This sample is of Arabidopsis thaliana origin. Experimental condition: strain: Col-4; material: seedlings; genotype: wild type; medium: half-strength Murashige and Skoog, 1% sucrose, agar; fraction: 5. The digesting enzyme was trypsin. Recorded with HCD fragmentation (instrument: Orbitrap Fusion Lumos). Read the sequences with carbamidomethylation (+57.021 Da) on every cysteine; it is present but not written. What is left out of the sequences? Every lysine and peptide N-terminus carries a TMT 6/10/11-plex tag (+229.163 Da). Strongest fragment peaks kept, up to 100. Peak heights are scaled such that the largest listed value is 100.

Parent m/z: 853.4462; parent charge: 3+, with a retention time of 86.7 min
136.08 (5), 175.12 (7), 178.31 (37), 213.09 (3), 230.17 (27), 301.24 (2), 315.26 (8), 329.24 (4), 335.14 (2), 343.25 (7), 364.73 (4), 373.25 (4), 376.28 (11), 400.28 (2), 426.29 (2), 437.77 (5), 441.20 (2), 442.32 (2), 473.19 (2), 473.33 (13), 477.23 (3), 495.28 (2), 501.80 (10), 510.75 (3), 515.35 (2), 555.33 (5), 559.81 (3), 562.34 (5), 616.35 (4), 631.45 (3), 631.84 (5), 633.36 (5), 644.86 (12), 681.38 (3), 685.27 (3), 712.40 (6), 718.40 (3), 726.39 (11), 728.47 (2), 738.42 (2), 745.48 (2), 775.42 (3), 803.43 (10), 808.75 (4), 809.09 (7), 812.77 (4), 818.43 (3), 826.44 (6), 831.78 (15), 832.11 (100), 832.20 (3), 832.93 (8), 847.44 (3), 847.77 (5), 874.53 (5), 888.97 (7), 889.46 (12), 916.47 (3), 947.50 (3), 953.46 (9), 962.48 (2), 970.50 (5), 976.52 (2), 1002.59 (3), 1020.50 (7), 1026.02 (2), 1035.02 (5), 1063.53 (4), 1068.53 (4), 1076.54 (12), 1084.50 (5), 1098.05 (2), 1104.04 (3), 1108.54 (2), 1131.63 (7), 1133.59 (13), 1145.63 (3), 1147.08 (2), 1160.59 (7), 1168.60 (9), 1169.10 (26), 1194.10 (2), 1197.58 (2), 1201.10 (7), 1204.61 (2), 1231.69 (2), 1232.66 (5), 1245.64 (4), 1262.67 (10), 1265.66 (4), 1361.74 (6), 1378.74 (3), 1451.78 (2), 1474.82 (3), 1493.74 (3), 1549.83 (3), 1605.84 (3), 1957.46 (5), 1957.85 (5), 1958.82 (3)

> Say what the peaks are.
136.08 (imm(Y)) | 175.12 (y1) | 230.17 (cleaved tag) | 315.26 (a1) | 335.14 (YGN internal) | 343.25 (b1) | 364.73 (y4-NH3(2+)) | 373.25 (y4(2+)) | 426.29 (b2-CH4SO) | 437.77 (y5(2+)) | 501.80 (y6(2+)) | 515.35 (y2-NH3) | 555.33 (b3-CH4SO) | 631.45 (y3) | 631.84 (y8(2+)) | 681.38 (y9(2+)) | 718.40 (b4-CH4SO) | 728.47 (y4-NH3) | 745.48 (y4) | 775.42 (b5-CH4SO) | 803.43 (y11(2+)) | 832.11 (precursor-CH4SO(3+)) | 847.44 (precursor-H2O(3+)) | 847.77 (precursor-NH3(3+)) | 874.53 (y5) | 888.97 (y13(2+)) | 889.46 (b6-CH4SO) | 953.46 (b6) | 970.50 (y14(2+)) | 1002.59 (y6) | 1020.50 (b7-CH4SO) | 1026.02 (y15-H2O(2+)) | 1035.02 (y15(2+)) | 1076.54 (y16-CH4SO(2+)) | 1084.50 (b7) | 1108.54 (y16(2+)) | 1131.63 (y7) | 1133.59 (b8-CH4SO) | 1197.58 (b8) | 1232.66 (b9-CH4SO) | 1245.64 (y8-NH3) | 1262.67 (y8) | 1361.74 (y9) | 1474.82 (y10)

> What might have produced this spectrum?
LM[Oxidation]EYGNMLVMEQENVKR
Posterior probability: 99%

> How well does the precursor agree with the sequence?
Expected m/z 853.4442; deviation +2.3 ppm.

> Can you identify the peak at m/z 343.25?
Identity of m/z 343.25: b1 - the first residue (L), charge 1+.

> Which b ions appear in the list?
b1, b6, b7 and b8.

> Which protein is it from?
Ribulose bisphosphate carboxylase/oxygenase activase, chloroplastic (RCA, P10896), residues 393 to 409 (not unique: other genes encoding it, 1).